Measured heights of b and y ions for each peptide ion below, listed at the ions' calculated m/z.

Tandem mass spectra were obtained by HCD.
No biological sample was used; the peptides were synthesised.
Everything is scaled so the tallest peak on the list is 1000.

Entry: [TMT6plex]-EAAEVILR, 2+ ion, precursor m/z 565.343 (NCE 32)
```text
1) 175.119,1000 [y1]
2) 729.398,850 [b5]
3) 630.330,740 [b4]
4) 842.482,670 [b6]
5) 500.355,420 [y4]
6) 771.472,320 [y7]
7) 359.213,300 [b1]
8) 955.566,280 [b7]
9) 430.250,120 [b2]
10) 501.287,120 [b3]
11) 700.435,100 [y6]
12) 288.203,90 [y2]
13) 401.287,40 [y3]
14) 629.398,40 [y5]
```

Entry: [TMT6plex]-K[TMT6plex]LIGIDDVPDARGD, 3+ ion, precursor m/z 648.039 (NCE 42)
```text
1) 418.204,1000 [y4]
2) 607.381,690 [b7(2+)]
3) 294.218,280 [b1(2+)]
4) 350.760,270 [b2(2+)]
5) 729.353,250 [y7]
6) 435.812,240 [b4(2+)]
7) 549.868,190 [b6(2+)]
8) 407.302,180 [b3(2+)]
9) 630.284,130 [y6]
10) 587.428,110 [b1]
11) 844.380,80 [y8]
12) 492.355,50 [b5(2+)]
13) 656.916,50 [b8(2+)]
14) 1129.512,50 [y11]
15) 1213.756,50 [b7]
16) 134.045,40 [y1]
17) 191.066,40 [y2]
18) 347.167,40 [y3]
19) 700.512,40 [b2]
20) 533.231,30 [y5]
21) 762.956,30 [b10(2+)]
22) 870.618,30 [b4]
23) 959.406,30 [y9]
24) 315.646,20 [y6(2+)]
25) 813.596,20 [b3]
26) 1242.596,20 [y12]
27) 1355.680,10 [y13]
```

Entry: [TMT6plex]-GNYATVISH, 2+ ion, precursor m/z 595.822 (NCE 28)
```text
1) 156.077,1000 [y1]
2) 835.451,890 [b6]
3) 243.109,750 [y2]
4) 948.535,710 [b7]
5) 1035.567,540 [b8]
6) 736.383,520 [b5]
7) 356.193,150 [y3]
8) 635.335,150 [b4]
9) 564.298,60 [b3]
10) 401.235,20 [b2]
```

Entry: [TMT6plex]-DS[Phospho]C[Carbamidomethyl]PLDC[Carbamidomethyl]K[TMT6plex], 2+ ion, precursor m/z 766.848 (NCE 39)
```text
1) 536.306,1000 [y2]
2) 345.197,690 [b1]
3) 861.470,410 [y5]
4) 376.276,330 [y1]
5) 651.333,250 [y3]
6) 1021.501,100 [y6]
7) 512.195,60 [b2]
8) 431.239,50 [y5(2+)]
9) 764.417,50 [y4]
10) 997.390,20 [b6]
11) 1188.499,20 [y7]
```

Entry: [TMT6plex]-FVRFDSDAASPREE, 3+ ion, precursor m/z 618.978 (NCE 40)
```text
1) 447.755,1000 [b5(2+)]
2) 548.785,880 [b7(2+)]
3) 759.363,760 [y7]
4) 663.338,350 [b10(2+)]
5) 961.422,350 [y9]
6) 619.822,340 [b9(2+)]
7) 688.326,300 [y6]
8) 584.303,290 [b8(2+)]
9) 617.289,270 [y5]
10) 530.257,260 [y4]
11) 476.307,250 [b2]
12) 377.239,240 [b1]
13) 316.708,220 [b3(2+)]
14) 874.390,100 [y8]
15) 148.060,70 [y1]
16) 711.864,60 [b11(2+)]
17) 1076.449,60 [y10]
18) 491.271,50 [b6(2+)]
19) 1223.517,50 [y11]
20) 739.847,40 [y13(2+)]
21) 1096.562,40 [b7]
22) 690.313,30 [y12(2+)]
23) 1238.637,30 [b9]
24) 390.242,20 [b4(2+)]
25) 433.204,20 [y3]
```